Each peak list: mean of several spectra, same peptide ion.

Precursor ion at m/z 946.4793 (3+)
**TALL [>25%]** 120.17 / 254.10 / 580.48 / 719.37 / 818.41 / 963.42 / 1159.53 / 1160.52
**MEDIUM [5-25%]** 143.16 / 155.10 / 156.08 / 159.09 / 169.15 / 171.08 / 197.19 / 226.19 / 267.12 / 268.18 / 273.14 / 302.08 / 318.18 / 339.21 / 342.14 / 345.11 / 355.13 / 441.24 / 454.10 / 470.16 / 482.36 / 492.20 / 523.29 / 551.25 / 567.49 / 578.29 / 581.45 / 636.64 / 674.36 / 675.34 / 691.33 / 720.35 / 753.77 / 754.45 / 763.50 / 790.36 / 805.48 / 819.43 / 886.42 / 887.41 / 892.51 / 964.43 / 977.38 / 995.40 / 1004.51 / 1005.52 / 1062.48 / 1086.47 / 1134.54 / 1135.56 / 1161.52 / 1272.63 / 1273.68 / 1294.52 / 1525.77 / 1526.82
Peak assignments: 156.08 = y1 +H, 342.14 = y2 +W, 441.24 = y3 +V, 578.29 = y4 +H, 691.33 = y5 +I, 805.48 = y7 +GG, 892.51 = y8 +S, 963.42 = y9 +A, 482.36 = y9++, 1062.48 = y10 +V, 1159.53 = y11 +P, 580.48 = y11++, 1272.63 = y12 +I, 1525.77 = y15 +PGV, 763.50 = y15++, 171.08 = b2 +GI, 318.18 = b3 +F, 995.40 = b8, 754.45 = y15-H2O++, 977.38 = b8-H2O, 1294.52 = b11-H2O, 143.16 = a2, 120.17 = imm F, 159.09 = imm W, 964.43 = y9 13C, 1160.52 = y11 13C, 1273.68 = y12 13C, 1526.82 = y15 13C
Candidate sequences:
1) GIFFTQDWVSMPGVIPVASGGIHVWH (near certain, 99%)
Modifications: none; Formula: C135H193N33O33S; Calculated mass: 2836.4159 Da; Share of listed intensity explained: 53%; Cleavages seen: 15 of 25; Protein match: Ribulose bisphosphate carboxylase large chain (rbcL, P00874); Location: 361-386; Species: Zea mays; Order taken from the database: G1-I2, F4-W8, V9-M11, P12-V14

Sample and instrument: The sample originates from Zea mays. Fragmentation | HCD. Fragments were measured at unit resolution, so match them within 0.5 m/z.